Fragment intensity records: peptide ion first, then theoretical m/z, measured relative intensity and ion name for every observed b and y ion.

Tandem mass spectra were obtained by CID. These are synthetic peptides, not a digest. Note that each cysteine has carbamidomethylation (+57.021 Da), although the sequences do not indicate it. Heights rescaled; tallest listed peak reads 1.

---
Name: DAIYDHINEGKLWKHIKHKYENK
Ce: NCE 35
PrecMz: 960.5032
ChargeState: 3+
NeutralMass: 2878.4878
mz: [277.134, 300.155, 341.182, 358.156, 390.198, 414.698, 463.219, 471.719, 530.301, 536.241, 553.262, 578.246, 598.830, 628.799, 662.878, 681.357, 685.341, 715.305, 755.917, 778.381, 812.460, 818.416, 828.389, 842.428, 876.507, 905.018, 910.958, 942.432, 946.510, 967.500, 969.539, 1026.561, 1031.547, 1059.595, 1071.474, 1083.103, 1100.077, 1128.496, 1151.632, 1164.124, 1196.653, 1209.146, 1245.656, 1256.591, 1290.677, 1310.177, 1324.748, 1347.219, 1367.198, 1369.675, 1382.738, 1510.828, 1555.754, 1623.912, 1683.849, 1752.007, 1809.028, 1820.908, 1933.992, 1938.071]
int: [0.01, 0.04, 0.01, 0.01, 0.02, 0.01, 0.02, 0.01, 0.01, 0.02, 0.16, 0.05, 0.14, 0.02, 0.04, 0.12, 0.05, 0.20, 0.06, 0.05, 0.10, 0.46, 0.21, 0.23, 0.05, 0.27, 0.07, 0.11, 0.20, 0.19, 0.06, 0.56, 0.38, 0.15, 0.18, 0.42, 0.03, 0.05, 1.00, 0.28, 0.34, 0.48, 0.08, 0.10, 0.56, 0.42, 0.06, 0.02, 0.03, 0.04, 0.01, 0.04, 0.05, 0.01, 0.06, 0.01, 0.01, 0.01, 0.01, 0.01]
assignment: ["y_4++", "b_3", "y_5++", "b_6++", "y_3", "b_7++", "b_4", "b_8++", "y_8++", "b_9++", "y_4", "b_5", "y_9++", "b_11++", "y_10++", "y_5", "b_12++", "b_6", "y_11++", "b_13++", "y_12++", "y_6", "b_7", "b_14++", "y_13++", "y_14++", "b_15++", "b_8", "y_7", "b_16++", "y_15++", "y_16++", "b_17++", "y_8", "b_9", "y_17++", "b_18++", "b_10", "y_18++", "b_19++", "y_9", "y_19++", "b_20++", "b_11", "y_20++", "b_21++", "y_10", "y_21++", "b_22++", "b_12", "y_22++", "y_11", "b_13", "y_12", "b_14", "y_13", "y_14", "b_15", "b_16", "y_15"]

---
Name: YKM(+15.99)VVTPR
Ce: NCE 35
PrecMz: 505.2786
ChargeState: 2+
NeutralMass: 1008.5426
mz: [175.119, 269.638, 272.172, 286.182, 292.166, 319.173, 359.699, 373.219, 423.747, 439.201, 472.288, 538.269, 571.356, 637.338, 718.392, 738.385, 835.438, 846.487]
int: [0.01, 0.01, 0.07, 0.01, 0.39, 0.01, 0.01, 0.23, 0.17, 0.13, 0.23, 0.08, 0.41, 0.14, 1.00, 0.05, 0.01, 0.01]
assignment: ["y_1", "b_4++", "y_2", "y_5++", "b_2", "b_5++", "y_6++", "y_3", "y_7++", "b_3", "y_4", "b_4", "y_5", "b_5", "y_6", "b_6", "b_7", "y_7"]

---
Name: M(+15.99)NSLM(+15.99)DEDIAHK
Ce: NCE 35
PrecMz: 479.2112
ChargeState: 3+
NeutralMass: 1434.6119
mz: [147.113, 234.650, 262.086, 284.172, 292.164, 349.118, 355.209, 356.685, 414.198, 462.202, 468.293, 487.716, 544.258, 583.320, 587.774, 609.237, 644.796, 645.260, 712.362, 724.264, 827.389, 853.307, 968.334, 974.425, 1081.418, 1087.509, 1152.455]
int: [0.02, 0.09, 0.18, 0.05, 0.10, 0.07, 0.19, 0.26, 0.33, 0.14, 0.28, 0.25, 0.47, 0.32, 1.00, 0.09, 0.41, 0.41, 0.05, 0.15, 0.14, 0.01, 0.07, 0.02, 0.01, 0.01, 0.01]
assignment: ["y_1", "y_4++", "b_2", "y_2", "y_5++", "b_3", "y_3", "y_6++", "y_7++", "b_4", "y_4", "y_8++", "y_9++", "y_5", "y_10++", "b_5", "y_11++", "b_11++", "y_6", "b_6", "y_7", "b_7", "b_8", "y_8", "b_9", "y_9", "b_10"]

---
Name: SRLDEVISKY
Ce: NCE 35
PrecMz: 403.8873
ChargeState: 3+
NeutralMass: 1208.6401
mz: [122.574, 179.116, 182.081, 199.108, 236.629, 244.140, 255.650, 301.151, 305.184, 310.176, 350.685, 357.224, 369.705, 397.208, 427.219, 450.743, 472.251, 483.761, 510.292, 514.790, 601.294, 609.361, 700.362, 738.403, 813.446, 853.430, 900.479, 966.514]
int: [0.01, 0.01, 0.08, 0.01, 0.01, 0.02, 0.53, 0.09, 0.19, 0.03, 0.68, 0.02, 0.01, 0.45, 0.01, 0.04, 0.04, 0.01, 1.00, 0.09, 0.30, 0.06, 0.33, 0.01, 0.01, 0.01, 0.01, 0.01]
assignment: ["b_2++", "b_3++", "y_1", "y_3++", "b_4++", "b_2", "y_4++", "b_5++", "y_5++", "y_2", "b_6++", "b_3", "y_6++", "y_3", "y_7++", "b_8++", "b_4", "y_8++", "y_4", "b_9++", "b_5", "y_5", "b_6", "y_6", "b_7", "y_7", "b_8", "y_8"]

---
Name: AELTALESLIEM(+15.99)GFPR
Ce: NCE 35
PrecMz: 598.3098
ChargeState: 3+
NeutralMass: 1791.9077
mz: [175.119, 201.087, 238.634, 272.172, 312.152, 314.171, 376.673, 415.219, 419.240, 433.215, 476.262, 486.256, 489.758, 533.273, 597.795, 623.297, 689.855, 728.383, 740.379, 752.340, 796.921, 815.415, 861.443, 865.424, 928.499, 978.508, 1041.583, 1065.540, 1170.625, 1194.582, 1307.666, 1317.661, 1374.682, 1378.703]
int: [0.08, 0.16, 0.01, 1.00, 0.09, 0.12, 0.12, 0.12, 0.26, 0.20, 0.28, 0.15, 0.08, 0.40, 0.01, 0.23, 0.07, 0.41, 0.18, 0.63, 0.62, 0.12, 0.01, 0.25, 0.21, 0.02, 0.14, 0.02, 0.04, 0.01, 0.01, 0.01, 0.10, 0.01]
assignment: ["y_1", "b_2", "y_4++", "y_2", "y_5++", "b_3", "y_6++", "b_4", "y_3", "y_7++", "y_4", "b_5", "y_8++", "y_9++", "y_10++", "y_5", "y_12++", "b_7", "y_13++", "y_6", "y_14++", "b_8", "y_15++", "y_7", "b_9", "y_8", "b_10", "y_9", "b_11", "y_10", "y_11", "b_12", "b_13", "y_12"]